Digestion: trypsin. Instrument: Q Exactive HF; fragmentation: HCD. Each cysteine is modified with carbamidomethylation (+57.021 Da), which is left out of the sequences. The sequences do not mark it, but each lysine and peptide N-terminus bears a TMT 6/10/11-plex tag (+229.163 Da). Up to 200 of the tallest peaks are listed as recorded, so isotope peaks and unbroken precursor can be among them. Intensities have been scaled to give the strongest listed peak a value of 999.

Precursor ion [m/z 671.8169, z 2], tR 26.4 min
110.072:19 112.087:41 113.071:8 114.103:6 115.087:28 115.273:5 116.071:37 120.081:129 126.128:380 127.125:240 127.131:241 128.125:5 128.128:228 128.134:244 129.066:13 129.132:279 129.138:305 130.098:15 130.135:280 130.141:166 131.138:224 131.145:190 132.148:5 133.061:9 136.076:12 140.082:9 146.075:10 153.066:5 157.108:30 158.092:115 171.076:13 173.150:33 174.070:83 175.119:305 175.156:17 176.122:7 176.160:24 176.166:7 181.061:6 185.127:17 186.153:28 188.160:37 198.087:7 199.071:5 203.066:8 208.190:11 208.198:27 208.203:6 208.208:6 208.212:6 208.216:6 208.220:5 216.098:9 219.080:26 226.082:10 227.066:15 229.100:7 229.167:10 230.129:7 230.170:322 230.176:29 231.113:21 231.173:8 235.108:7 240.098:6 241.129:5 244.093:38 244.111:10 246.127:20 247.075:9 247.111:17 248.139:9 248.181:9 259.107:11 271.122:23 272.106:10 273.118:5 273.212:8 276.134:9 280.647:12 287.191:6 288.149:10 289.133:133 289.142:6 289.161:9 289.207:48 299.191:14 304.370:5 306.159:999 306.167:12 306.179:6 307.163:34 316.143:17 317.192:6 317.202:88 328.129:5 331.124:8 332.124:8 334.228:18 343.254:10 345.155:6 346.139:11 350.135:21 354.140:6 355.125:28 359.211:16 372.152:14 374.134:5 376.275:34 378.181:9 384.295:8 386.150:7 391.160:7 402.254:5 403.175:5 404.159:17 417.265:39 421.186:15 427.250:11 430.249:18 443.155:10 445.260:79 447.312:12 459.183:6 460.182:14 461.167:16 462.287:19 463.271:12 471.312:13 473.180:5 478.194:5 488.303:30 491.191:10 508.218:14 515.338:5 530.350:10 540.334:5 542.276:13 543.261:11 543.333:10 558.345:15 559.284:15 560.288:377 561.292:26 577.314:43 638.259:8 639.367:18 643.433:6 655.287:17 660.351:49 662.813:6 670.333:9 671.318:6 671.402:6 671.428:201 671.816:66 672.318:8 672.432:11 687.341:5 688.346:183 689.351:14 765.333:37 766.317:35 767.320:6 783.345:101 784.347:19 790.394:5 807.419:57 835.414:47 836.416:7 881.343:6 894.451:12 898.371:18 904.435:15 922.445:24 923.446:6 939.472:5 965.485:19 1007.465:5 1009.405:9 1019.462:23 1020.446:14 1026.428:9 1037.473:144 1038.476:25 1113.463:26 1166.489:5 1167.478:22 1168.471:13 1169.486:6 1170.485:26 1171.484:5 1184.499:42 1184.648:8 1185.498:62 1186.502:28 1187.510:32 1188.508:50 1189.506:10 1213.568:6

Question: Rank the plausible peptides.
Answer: SQDQFSDMR
Match probability: 99%

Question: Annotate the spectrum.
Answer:
- 175.119: y1 +R
- 306.159: y2 +M
- 421.186: y3 +D
- 508.218: y4 +S
- 655.287: y5 +F
- 783.345: y6 +Q
- 898.371: y7 +D
- 1026.428: y8 +Q
- 317.202: b1 +S
- 445.260: b2 +Q
- 560.288: b3 +D
- 688.346: b4 +Q
- 835.414: b5 +F
- 922.445: b6 +S
- 1037.473: b7 +D
- 157.108: y1-18
- 158.092: y1-17
- 288.149: y2-18
- 289.133: y2-17
- 403.175: y3-18
- 404.159: y3-17
- 491.191: y4-17
- 638.259: y5-17
- 765.333: y6-18
- 766.317: y6-17
- 881.343: y7-17
- 1009.405: y8-17
- 427.250: b2-18
- 542.276: b3-18
- 543.261: b3-17
- 904.435: b6-18
- 1019.462: b7-18
- 1020.446: b7-17
- 289.207: a1
- 417.265: a2
- 660.351: a4
- 807.419: a5
- 894.451: a6
- 662.813: p-18(2+)
- 671.816: p(2+)
- 203.066: internal-SD
- 216.098: internal-QD-28
- 219.080: internal-DM-28
- 235.108: internal-FS
- 244.093: internal-QD
- 247.075: internal-DM
- 248.139: internal-QF-28
- 276.134: internal-QF
- 332.124: internal-FSD-18
- 350.135: internal-FSD
- 372.152: internal-QDQ
- 391.160: internal-DQF
- 478.194: internal-DQFS
- 112.087: imm. R-17
- 120.081: imm. F
- 230.170: cleaved tag
- 126.128: reporter
- 127.125: reporter
- 127.131: reporter
- 128.125: reporter
- 128.128: reporter
- 128.134: reporter
- 129.132: reporter
- 129.138: reporter
- 130.135: reporter
- 130.141: reporter
- 131.138: reporter
- 131.145: reporter
- 132.148: reporter M+1
- 176.122: y1 M+1
- 231.173: cleaved tag M+1
- 307.163: y2 M+1
- 561.292: b3 M+1
- 672.318: p(2+) M+1
- 689.351: b4 M+1
- 767.320: y6-17 M+1
- 784.347: y6 M+1
- 836.416: b5 M+1
- 923.446: b6 M+1
- 1038.476: b7 M+1

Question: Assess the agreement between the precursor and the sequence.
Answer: The error is +0.5 ppm relative to the theoretical m/z of 671.8166.

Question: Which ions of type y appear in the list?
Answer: y1, y2, y3, y4, y5, y6, y7 and y8.

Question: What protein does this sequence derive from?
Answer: LIM domain only protein 7 (LMO7, Q8WWI1), residues 1034 to 1042.